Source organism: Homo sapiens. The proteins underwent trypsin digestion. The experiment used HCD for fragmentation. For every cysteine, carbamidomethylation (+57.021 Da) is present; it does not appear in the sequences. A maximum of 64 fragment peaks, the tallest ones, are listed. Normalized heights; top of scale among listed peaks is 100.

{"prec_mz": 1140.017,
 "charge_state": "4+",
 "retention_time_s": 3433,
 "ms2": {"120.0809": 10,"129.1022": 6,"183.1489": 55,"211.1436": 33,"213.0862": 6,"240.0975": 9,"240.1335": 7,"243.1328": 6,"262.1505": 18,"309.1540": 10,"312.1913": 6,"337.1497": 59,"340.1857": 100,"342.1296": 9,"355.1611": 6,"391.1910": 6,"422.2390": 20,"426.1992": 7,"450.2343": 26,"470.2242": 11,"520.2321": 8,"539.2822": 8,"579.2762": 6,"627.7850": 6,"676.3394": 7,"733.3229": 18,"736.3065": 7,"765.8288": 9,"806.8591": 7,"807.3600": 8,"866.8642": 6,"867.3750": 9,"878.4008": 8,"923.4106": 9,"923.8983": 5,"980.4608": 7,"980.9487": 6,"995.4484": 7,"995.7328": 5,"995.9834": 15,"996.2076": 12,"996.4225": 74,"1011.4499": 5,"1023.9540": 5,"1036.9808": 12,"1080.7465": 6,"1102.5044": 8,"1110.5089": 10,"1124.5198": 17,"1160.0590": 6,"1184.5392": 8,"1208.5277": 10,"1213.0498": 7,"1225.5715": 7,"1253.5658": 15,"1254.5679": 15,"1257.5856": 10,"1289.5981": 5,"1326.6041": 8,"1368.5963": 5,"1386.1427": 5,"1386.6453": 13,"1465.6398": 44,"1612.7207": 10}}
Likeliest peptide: (-17.03)-QQPLEPGEAALHSDSQDGHQMALLNFFFPDEKPYSEEESR
Match probability: 90%
Formula: C200H290N52O69S | Calculated monoisotopic mass: 4556.0503 Da | From protein: Ectodysplasin-A (EDA, Q92838) | Location: 113-152 | Precursor neutral mass: 4556.039 Da | Residues whose order the peaks leave open: Q1-Q2, P6-D17, G18-F27, P33-Y34, S35-E36, S39-R40
Fragment assignments: 120.0809 F immonium; 183.1489 int PL-CO; 211.1436 int PL; 213.0862 int PD; 240.0975 b2+; 243.1328 int LE; 262.1505 y2+; 309.1540 a3+; 337.1497 b3+; 340.1857 int PLE; 342.1296 int PDE; 355.1611 int PGEA; 391.1910 y3+; 422.2390 a4+; 426.1992 int PGEAA; 450.2343 b4+; 470.2242 int PDEK; 520.2321 y4+; 539.2822 int PGEAAL; 579.2762 b5+; 733.3229 y12++; 736.3065 y6+; 806.8591 y13++; 807.3600 y13++ isotope; 996.4225 y8+; 1124.5198 y9+; 1253.5658 y10+; 1254.5679 y10+ isotope; 1368.5963 y11+; 1386.1427 y23++; 1386.6453 y23++ isotope; 1465.6398 y12+; 1612.7207 y13+